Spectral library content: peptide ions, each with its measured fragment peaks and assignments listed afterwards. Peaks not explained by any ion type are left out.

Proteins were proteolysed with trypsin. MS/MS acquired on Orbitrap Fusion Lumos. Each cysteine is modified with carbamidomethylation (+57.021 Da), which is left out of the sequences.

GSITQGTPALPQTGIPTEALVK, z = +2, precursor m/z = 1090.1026
147.113 4 y1
169.097 10 internal PA
186.087 3 internal QG
215.139 4 internal IT
226.119 10 internal PQ
230.113 11 internal TQ
240.134 10 b3-H2O
246.181 4 y2
282.180 5 internal PAL
287.135 7 internal TQG
309.156 3 internal PQT-H2O
310.139 4 internal PTE-H2O
327.166 9 internal PQT
328.149 6 internal PTE
341.181 8 b4-H2O
359.191 11 b4
359.264 4 y3
384.188 8 internal QGTP
399.186 14 internal PTEA
430.300 7 y4
497.270 25 internal PQTGI
512.271 20 internal PTEAL
559.347 3 y5
611.340 15 internal PTEALV
627.316 7 b7-H2O
628.294 4 b7-NH3
645.322 4 b7
739.443 4 y7-H2O
757.444 100 y7
795.400 5 b9-H2O
870.527 4 y8
908.486 8 b10-H2O
927.549 13 y9
1028.592 13 y10
1235.702 4 y12-H2O
1253.706 95 y12
1366.796 11 y13
1437.819 3 y14
1534.879 44 y15
Probability: 99%

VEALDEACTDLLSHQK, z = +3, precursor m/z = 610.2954
102.055 11 imm E
110.071 6 imm H
129.102 4 y1-H2O
133.043 9 imm C(cam)
147.113 7 y1
157.133 23 internal AL-CO
185.128 12 internal AL
201.123 100 a2
217.081 8 internal TD
225.098 6 internal SH
229.118 93 b2
245.076 26 internal DE
257.160 7 y2-H2O
258.143 10 y2-NH3
275.171 12 y2
300.155 47 b3
316.113 22 internal DEA
353.156 7 internal SHQ
358.161 8 internal LDE
377.112 5 internal CTD
412.231 25 y3
429.197 14 internal EALD
482.232 6 y4-NH3
499.261 56 y4
612.347 36 y5
725.429 25 y6
765.367 12 y13++
840.456 32 y7
865.403 4 y15++
941.504 58 y8
1084.513 8 y9-NH3
1101.534 79 y9
1172.569 66 y10
1283.605 10 y11-H2O
1301.608 28 y11
1398.631 6 y12-H2O
1416.637 65 y12
1600.766 28 y14
1711.795 7 y15-H2O
Probability: 99%